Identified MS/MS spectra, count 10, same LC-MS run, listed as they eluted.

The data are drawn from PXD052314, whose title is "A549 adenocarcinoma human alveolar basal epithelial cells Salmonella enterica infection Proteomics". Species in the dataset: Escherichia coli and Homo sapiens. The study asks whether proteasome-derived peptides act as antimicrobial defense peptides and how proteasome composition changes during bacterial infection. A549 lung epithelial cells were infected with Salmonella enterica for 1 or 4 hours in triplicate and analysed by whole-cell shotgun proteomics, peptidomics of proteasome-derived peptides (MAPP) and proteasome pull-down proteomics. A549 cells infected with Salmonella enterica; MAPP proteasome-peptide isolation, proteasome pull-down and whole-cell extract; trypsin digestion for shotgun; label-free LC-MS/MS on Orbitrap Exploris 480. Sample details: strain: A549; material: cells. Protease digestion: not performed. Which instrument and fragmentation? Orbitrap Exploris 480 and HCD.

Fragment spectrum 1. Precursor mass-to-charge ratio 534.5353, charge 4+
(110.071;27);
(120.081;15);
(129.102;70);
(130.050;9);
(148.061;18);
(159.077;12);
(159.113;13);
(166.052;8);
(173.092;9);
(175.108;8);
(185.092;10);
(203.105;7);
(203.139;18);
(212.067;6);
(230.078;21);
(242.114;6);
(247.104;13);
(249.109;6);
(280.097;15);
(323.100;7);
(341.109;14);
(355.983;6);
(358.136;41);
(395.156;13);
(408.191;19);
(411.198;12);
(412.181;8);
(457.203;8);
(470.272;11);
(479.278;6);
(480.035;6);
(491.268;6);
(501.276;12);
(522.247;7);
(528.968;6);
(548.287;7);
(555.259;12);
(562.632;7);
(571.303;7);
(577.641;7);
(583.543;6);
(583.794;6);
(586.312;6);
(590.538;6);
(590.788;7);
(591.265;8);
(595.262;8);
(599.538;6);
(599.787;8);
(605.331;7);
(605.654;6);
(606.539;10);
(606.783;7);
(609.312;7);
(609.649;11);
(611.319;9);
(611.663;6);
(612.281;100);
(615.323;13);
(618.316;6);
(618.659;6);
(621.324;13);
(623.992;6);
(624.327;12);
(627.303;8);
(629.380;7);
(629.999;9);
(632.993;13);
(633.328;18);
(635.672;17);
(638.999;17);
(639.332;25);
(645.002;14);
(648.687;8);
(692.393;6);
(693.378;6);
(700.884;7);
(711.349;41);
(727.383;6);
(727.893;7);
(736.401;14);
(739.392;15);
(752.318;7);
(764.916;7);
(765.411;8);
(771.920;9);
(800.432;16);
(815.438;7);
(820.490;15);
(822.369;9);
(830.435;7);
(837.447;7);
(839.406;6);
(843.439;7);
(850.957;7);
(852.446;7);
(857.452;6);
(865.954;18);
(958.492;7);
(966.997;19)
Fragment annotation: 203.139: y2+, 692.393: b5+, 820.490: b6+, 479.278: b7++, 700.884: b11++, 736.401: b12++, 491.268: b12+++, 852.446: b14++, 621.324: b16+++, 966.997: b17++, 645.002: b17+++, 470.272: b7-H2O++, 571.303: b9-NH3++, 727.893: b12-NH3++, 843.439: b14-H2O++, 958.492: b17-NH3++, 110.071: imm. H
Top candidate: RLKMYKHSNNKAMTTGAIA (confidence 0.90)
Chemical formula: C91H155N29O26S2
Precursor error: -0.9 ppm

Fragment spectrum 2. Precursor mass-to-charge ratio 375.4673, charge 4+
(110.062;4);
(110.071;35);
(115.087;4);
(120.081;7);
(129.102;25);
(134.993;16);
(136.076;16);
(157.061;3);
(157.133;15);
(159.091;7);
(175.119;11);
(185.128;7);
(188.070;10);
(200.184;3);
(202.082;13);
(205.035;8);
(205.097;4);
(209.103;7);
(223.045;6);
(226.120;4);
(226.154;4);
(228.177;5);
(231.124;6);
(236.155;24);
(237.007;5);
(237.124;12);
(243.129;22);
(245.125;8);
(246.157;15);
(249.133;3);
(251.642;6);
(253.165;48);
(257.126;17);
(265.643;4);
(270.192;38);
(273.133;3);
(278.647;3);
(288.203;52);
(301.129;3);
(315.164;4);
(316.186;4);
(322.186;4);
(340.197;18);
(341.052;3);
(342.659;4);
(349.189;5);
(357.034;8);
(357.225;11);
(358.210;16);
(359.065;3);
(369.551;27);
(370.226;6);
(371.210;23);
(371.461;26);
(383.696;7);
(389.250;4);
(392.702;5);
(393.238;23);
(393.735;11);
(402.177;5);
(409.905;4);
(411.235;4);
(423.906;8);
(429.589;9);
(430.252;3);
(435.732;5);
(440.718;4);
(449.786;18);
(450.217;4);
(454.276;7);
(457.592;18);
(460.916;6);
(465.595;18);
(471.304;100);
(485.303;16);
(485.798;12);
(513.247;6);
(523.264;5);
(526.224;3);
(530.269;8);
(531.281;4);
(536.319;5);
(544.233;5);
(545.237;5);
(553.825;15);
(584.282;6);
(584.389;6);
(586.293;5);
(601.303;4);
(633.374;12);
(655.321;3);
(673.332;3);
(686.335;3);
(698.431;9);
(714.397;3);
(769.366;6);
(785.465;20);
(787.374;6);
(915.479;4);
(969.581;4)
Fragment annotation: 175.119: y1+, 246.157: y2+, 471.304: y4+, 236.155: y4++, 584.389: y5+, 698.431: y6+, 785.465: y7+, 393.238: y7++, 449.786: y8++, 969.581: y9+, 485.303: y9++, 553.825: y10++, 369.551: y10+++, 423.906: y11+++, 457.592: y12+++, 530.269: b4+, 265.643: b4++, 601.303: b5+, 714.397: b6+, 915.479: b8+, 357.225: y3-NH3+, 454.276: y4-NH3+, 513.247: b4-NH3+, 257.126: b4-NH3++, 584.282: b5-NH3+, 349.189: b6-NH3++, 392.702: b7-NH3++, 371.210: precursor-NH3++++, 157.133: int(AL-CO), 185.128: int(AL), 202.082: int(SN), 209.103: int(HA), 226.154: int(PK), 273.133: int(YH-CO), 301.129: int(YH), 315.164: int(LSN), 322.186: int(HAL), 402.177: int(TYH), 110.071: imm. H, 136.076: imm. Y, 371.461: precursor-NH3++++ M+1
Top candidate: KTYHALSNLPKAR (confidence 0.99)
Chemical formula: C67H111N21O18
Precursor error: -1.0 ppm

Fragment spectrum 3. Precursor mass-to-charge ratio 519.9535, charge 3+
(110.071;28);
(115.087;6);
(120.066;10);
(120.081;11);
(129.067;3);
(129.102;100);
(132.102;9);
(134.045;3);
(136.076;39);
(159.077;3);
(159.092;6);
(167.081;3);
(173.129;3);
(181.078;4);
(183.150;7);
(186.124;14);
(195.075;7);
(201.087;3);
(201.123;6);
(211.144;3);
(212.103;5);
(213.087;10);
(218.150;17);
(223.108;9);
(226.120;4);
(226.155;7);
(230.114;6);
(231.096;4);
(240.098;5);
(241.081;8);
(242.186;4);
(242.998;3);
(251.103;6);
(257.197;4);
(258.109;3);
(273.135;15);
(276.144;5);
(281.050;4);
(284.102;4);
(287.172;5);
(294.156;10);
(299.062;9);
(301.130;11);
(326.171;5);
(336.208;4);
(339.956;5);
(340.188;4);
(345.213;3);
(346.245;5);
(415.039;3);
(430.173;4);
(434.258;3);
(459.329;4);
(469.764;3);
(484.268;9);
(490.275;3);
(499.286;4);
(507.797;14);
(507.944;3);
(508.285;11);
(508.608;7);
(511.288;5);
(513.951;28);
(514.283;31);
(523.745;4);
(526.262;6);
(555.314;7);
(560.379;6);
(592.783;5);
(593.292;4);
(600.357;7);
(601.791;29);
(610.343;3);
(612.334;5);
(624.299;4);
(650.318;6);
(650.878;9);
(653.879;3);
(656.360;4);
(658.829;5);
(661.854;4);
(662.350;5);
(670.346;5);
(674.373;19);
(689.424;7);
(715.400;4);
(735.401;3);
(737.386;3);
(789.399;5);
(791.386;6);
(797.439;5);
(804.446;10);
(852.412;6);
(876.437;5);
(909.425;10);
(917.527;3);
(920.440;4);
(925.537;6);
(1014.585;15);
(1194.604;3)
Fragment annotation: 218.150: y2+, 346.245: y3+, 459.329: y4+, 560.379: y5+, 689.424: y6+, 345.213: y6++, 804.446: y7+, 917.527: y8+, 1014.585: y9+, 507.797: y9++, 600.357: y11++, 650.878: y12++, 434.258: y12+++, 715.400: y13++, 258.109: b2+, 201.123: y2-NH3+, 336.208: y6-H2O++, 499.286: y9-NH3++, 240.098: b2-H2O+, 241.081: b2-NH3+, 526.262: b5-H2O+, 624.299: b6-NH3+, 737.386: b7-NH3+, 852.412: b8-NH3+, 1194.604: b11-H2O+, 661.854: b12-H2O++, 662.350: b12-NH3++, 230.114: a2+, 513.951: precursor-H2O+++, 514.283: precursor-NH3+++, 287.172: int(TGK), 326.171: int(PLD)
Top candidate: QETGKPLDETLKKA (confidence 0.99)
Chemical formula: C67H116N18O24
Precursor error: -1.5 ppm

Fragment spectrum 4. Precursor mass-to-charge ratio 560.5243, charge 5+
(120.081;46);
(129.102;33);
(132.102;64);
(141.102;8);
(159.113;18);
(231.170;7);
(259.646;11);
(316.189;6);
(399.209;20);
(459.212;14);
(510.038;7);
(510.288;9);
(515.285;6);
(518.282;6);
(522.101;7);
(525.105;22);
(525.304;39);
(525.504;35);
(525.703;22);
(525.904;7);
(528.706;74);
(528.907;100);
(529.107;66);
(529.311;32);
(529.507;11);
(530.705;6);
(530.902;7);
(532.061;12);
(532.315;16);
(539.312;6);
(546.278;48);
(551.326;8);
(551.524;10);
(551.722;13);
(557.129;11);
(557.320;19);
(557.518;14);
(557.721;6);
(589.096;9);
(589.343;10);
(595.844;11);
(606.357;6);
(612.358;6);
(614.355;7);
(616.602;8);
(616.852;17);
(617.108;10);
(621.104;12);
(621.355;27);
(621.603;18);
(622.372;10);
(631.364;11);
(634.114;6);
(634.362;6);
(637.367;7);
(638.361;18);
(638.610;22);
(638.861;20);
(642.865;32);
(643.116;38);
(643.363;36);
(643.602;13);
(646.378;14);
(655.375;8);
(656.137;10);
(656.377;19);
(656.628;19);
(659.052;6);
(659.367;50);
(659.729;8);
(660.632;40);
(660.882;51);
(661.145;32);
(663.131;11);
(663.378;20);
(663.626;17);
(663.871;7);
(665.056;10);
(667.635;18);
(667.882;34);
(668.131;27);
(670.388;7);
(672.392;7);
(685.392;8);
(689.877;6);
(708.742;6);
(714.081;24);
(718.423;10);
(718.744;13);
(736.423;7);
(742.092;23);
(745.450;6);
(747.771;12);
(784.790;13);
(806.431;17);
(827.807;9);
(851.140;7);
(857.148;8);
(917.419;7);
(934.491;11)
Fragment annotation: 132.102: y1+, 231.170: y2+, 646.378: y6+, 745.450: y7+, 736.423: y14++, 622.372: y17+++, 665.056: y18+++, 714.081: y19+++, 399.209: b3+, 546.278: b4+, 659.367: b5+, 806.431: b6+, 934.491: b7+, 595.844: b9++, 685.392: b17+++, 718.423: b18+++, 742.092: b19+++, 784.790: b20+++, 827.807: b21+++, 655.375: b10-H2O++, 518.282: a4+, 631.364: a5+, 120.081: imm. F
Top candidate: NRQFLFQKKHVGRSKAQVAKESVL (confidence 0.99)
Chemical formula: C125H208N40O33
Precursor error: +0.8 ppm

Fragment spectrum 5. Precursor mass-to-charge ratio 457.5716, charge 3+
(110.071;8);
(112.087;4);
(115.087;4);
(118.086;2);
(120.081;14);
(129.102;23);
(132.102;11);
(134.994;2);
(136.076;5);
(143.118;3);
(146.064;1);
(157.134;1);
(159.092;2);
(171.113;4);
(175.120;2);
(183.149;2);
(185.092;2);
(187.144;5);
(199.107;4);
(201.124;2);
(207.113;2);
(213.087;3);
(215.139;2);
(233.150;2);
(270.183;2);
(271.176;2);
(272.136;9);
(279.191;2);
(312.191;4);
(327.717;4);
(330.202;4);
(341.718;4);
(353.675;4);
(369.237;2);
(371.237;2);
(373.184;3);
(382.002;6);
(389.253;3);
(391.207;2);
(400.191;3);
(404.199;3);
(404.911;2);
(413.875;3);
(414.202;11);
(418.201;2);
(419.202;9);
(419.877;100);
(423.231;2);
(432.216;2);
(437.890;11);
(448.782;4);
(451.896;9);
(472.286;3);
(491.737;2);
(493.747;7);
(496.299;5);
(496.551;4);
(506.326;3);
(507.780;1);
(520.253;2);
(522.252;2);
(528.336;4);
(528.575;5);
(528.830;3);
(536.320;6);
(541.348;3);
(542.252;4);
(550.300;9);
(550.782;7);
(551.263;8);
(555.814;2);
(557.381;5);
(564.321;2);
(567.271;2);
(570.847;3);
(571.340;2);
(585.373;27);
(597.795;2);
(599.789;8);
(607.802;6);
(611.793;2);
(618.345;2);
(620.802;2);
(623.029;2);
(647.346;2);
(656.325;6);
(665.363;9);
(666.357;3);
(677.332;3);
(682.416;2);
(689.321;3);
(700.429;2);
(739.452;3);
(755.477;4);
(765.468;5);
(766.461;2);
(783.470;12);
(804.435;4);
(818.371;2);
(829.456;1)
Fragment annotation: 132.102: y1+, 389.253: y3+, 536.320: y4+, 665.363: y5+, 550.300: y8++, 607.802: y9++, 272.136: b2+, 419.202: b3+, 353.675: b5++, 418.201: b6++, 491.737: b7++, 542.252: b8++, 271.176: y2-NH3+, 371.237: y3-H2O+, 647.346: y5-H2O+, 804.435: y6-NH3+, 689.321: b5-NH3+, 818.371: b6-NH3+, 611.793: b9-NH3++, 391.207: a3+, 451.896: precursor-NH3+++, 112.087: imm. R-NH3, 120.081: imm. F
Top candidate: RDFMREFTRL (confidence 0.99)
Chemical formula: C60H95N19O16S
Precursor error: +0.4 ppm

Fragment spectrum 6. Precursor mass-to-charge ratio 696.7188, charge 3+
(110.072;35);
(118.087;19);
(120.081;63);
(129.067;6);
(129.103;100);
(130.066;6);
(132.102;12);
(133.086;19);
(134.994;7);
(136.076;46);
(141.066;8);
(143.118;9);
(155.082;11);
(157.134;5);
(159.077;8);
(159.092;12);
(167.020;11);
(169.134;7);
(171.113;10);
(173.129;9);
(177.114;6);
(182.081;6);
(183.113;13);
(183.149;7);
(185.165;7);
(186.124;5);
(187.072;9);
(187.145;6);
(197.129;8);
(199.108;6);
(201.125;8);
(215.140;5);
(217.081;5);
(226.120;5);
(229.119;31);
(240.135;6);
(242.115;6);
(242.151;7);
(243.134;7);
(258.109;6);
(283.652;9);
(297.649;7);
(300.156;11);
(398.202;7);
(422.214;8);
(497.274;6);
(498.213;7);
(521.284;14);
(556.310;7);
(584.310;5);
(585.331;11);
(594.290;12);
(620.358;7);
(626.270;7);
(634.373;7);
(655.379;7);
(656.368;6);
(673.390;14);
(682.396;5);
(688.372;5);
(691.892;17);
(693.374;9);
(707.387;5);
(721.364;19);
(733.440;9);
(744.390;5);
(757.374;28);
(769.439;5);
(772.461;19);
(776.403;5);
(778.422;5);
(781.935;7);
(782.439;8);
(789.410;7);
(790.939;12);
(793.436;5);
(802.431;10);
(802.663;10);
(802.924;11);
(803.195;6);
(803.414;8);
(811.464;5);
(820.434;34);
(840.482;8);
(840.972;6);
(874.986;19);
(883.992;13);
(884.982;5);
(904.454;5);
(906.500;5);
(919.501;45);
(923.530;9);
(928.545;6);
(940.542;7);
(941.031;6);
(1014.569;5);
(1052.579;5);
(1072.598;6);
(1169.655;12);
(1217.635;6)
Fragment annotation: 118.087: y1+, 673.390: y6+, 772.461: y7+, 928.545: y9+, 1072.598: y11+, 1169.655: y12+, 585.331: y12++, 187.072: b2+, 300.156: b3+, 584.310: b6+, 721.364: b7+, 820.434: b8+, 919.501: b9+, 1217.635: b13+, 229.119: y2-H2O+, 655.379: y6-H2O+, 656.368: y6-NH3+, 803.414: b8-NH3+, 159.077: a2+, 556.310: a6+, 693.374: a7+, 242.115: int(PGS), 398.202: int(PGSGV), 422.214: int(VNAH), 497.274: int(PGSGVV), 110.072: imm. H
Top candidate: ADLVNAHVVPGSGVVKGLQEV (confidence 0.99)
Chemical formula: C92H154N26O29
Precursor error: -1.4 ppm

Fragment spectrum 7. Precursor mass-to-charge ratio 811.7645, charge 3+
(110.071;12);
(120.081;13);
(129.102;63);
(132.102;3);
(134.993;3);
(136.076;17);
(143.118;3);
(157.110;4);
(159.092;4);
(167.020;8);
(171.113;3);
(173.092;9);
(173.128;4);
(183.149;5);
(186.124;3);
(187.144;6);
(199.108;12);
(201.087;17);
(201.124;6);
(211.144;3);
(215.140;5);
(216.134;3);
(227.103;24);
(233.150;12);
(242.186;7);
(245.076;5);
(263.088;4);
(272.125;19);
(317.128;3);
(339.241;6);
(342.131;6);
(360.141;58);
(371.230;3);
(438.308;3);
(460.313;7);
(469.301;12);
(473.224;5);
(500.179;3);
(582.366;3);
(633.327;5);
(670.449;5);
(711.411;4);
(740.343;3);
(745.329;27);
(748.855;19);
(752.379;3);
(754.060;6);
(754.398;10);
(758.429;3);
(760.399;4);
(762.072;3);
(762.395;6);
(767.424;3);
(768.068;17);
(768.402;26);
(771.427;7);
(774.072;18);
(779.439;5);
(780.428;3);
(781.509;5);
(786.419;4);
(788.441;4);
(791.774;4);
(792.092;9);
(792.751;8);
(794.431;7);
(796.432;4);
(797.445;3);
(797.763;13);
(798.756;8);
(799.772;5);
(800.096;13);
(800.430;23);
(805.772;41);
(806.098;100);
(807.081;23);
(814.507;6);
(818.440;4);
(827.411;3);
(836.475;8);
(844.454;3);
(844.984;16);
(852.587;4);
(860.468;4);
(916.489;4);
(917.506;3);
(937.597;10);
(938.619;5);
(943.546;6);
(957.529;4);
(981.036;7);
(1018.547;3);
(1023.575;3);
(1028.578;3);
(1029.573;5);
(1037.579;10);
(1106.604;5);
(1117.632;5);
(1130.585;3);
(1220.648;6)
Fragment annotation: 263.088: y2+, 360.141: y3+, 473.224: y4+, 774.072: y21+++, 242.186: b2+, 371.230: b3+, 633.327: b5+, 818.440: b7+, 1117.632: b10+, 981.036: b18++, 1037.579: b19++, 245.076: y2-H2O+, 342.131: y3-H2O+, 800.430: b7-H2O+, 758.429: b14-NH3++, 1028.578: b19-H2O++, 806.098: precursor-NH3+++, 120.081: imm. F
Top candidate: LKEFDGKSLVSVTKEGLELPED (confidence 0.90)
Chemical formula: C108H177N25O38
Precursor error: +1.2 ppm

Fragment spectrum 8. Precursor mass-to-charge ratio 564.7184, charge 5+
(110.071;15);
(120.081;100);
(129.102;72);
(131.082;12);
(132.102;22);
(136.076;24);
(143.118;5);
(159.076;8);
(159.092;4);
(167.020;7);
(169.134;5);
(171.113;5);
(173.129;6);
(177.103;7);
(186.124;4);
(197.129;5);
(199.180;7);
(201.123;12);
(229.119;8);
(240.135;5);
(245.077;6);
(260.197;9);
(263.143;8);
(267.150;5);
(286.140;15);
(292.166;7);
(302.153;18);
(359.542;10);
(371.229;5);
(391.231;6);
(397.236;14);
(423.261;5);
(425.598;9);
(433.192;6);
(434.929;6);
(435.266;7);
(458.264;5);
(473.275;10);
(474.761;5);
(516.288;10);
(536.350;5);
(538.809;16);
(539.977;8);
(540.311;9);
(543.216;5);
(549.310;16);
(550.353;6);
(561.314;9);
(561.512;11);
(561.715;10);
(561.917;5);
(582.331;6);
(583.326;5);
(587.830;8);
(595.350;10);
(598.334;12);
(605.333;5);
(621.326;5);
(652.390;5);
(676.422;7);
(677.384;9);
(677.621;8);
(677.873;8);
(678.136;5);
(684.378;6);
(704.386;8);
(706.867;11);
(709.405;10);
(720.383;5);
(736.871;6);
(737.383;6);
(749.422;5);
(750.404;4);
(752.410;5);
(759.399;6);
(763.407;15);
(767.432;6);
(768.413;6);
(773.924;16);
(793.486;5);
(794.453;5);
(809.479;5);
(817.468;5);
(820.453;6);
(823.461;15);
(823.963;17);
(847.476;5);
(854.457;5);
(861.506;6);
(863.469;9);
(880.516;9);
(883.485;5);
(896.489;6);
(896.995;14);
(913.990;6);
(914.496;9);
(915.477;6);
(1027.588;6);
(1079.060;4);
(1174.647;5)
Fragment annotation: 132.102: y1+, 260.197: y2+, 423.261: y3+, 536.350: y4+, 793.486: y6+, 880.516: y7+, 1027.588: y8+, 1174.647: y9+, 587.830: y9++, 759.399: y12++, 474.761: b8++, 538.809: b9++, 359.542: b9+++, 595.350: b10++, 397.236: b10+++, 434.929: b11+++, 709.405: b12++, 473.275: b12+++, 773.924: b13++, 516.288: b13+++, 823.461: b14++, 549.310: b14+++, 896.995: b15++, 598.334: b15+++, 561.314: precursor-NH3^5, 201.123: int(LD-CO), 229.119: int(LD), 245.077: int(DE), 292.166: int(YK), 371.229: int(EKI), 458.264: int(SEKI), 110.071: imm. H, 120.081: imm. F, 136.076: imm. Y, 435.266: b11+++ M+1, 561.512: precursor-NH3^5 M+1, 561.715: precursor-NH3^5 M+2, 561.917: precursor-NH3^5 M+3, 823.963: b14++ M+1
Top candidate: AAERRNIHKLLDEVFFSEKIYKL (confidence 0.99)
Chemical formula: C130H207N35O35
Precursor error: +2.2 ppm

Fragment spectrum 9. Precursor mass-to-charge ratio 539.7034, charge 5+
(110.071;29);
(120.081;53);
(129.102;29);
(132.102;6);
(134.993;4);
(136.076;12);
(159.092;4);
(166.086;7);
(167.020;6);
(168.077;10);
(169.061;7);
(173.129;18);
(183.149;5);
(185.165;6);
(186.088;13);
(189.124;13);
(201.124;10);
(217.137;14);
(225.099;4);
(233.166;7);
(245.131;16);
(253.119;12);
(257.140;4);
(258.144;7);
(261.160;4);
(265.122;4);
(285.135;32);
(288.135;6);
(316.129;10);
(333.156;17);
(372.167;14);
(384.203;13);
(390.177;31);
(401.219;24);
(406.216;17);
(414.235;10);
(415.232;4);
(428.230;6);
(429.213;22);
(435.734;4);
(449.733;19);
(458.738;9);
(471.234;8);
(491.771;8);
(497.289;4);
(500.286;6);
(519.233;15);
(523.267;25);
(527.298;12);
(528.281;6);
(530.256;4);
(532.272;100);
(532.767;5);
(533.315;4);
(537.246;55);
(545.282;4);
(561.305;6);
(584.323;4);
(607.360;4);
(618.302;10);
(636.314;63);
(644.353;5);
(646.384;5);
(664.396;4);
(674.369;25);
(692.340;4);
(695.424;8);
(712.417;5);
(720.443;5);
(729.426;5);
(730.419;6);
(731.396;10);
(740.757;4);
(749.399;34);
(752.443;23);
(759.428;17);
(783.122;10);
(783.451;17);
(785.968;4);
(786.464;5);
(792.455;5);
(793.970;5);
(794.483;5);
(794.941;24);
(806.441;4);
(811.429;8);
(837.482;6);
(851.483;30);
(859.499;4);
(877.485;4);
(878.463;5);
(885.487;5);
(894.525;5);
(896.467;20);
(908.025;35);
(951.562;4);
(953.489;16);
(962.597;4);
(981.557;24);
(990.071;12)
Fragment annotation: 189.124: y2+, 245.131: b2+, 500.286: b8++, 730.419: b12++, 794.941: b13++, 851.483: b14++, 908.025: b15++, 981.557: b16++, 759.428: b19+++, 792.455: b20+++, 491.771: b8-NH3++, 217.137: a2+, 414.235: int(KEGV), 120.081: imm. F, 136.076: imm. Y
Top candidate: MLMPKKNRIAIYELLFKEGVMVA (confidence 0.99)
Chemical formula: C124H208N30O30S3
Precursor error: -1.1 ppm

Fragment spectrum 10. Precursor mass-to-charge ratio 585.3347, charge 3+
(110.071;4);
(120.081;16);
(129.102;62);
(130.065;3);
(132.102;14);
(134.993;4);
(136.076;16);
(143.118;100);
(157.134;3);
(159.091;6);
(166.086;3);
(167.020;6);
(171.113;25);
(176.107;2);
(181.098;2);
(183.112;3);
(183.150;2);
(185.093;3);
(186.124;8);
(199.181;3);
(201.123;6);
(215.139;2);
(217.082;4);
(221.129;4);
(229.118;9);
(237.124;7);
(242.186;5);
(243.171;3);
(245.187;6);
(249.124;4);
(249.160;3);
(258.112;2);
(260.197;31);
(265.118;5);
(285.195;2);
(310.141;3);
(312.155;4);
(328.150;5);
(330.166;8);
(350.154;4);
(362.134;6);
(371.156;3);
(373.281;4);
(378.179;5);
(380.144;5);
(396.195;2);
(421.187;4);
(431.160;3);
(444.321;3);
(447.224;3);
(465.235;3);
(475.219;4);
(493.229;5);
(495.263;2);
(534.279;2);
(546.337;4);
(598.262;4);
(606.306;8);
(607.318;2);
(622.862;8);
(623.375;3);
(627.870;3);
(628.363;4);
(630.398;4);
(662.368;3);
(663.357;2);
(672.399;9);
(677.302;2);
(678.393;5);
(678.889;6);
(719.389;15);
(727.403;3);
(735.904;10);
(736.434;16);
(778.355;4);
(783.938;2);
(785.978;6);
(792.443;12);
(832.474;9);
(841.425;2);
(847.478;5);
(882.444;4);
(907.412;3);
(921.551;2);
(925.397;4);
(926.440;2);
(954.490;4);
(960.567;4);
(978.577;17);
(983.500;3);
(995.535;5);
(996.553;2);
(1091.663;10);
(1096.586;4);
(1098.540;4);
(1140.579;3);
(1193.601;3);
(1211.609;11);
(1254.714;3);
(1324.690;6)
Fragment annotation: 132.102: y1+, 260.197: y2+, 373.281: y3+, 444.321: y4+, 630.398: y5+, 921.551: y7+, 978.577: y8+, 1091.663: y9+, 546.337: y9++, 1254.714: y10+, 627.870: y10++, 678.393: y11++, 735.904: y12++, 792.443: y13++, 171.113: b2+, 242.186: y2-H2O+, 243.171: y2-NH3+, 783.938: y13-NH3++, 143.118: a2+, 312.155: int(LDT-H2O), 330.166: int(LDT), 362.134: int(DTY-H2O), 380.144: int(DTY), 421.187: int(YWA), 493.229: int(LDTY), 136.076: imm. Y, 159.091: imm. W, 678.889: y11++ M+1
Top candidate: GILDTYLGKYWAIKL (confidence 0.99)
Chemical formula: C86H132N18O21
Precursor error: +0.5 ppm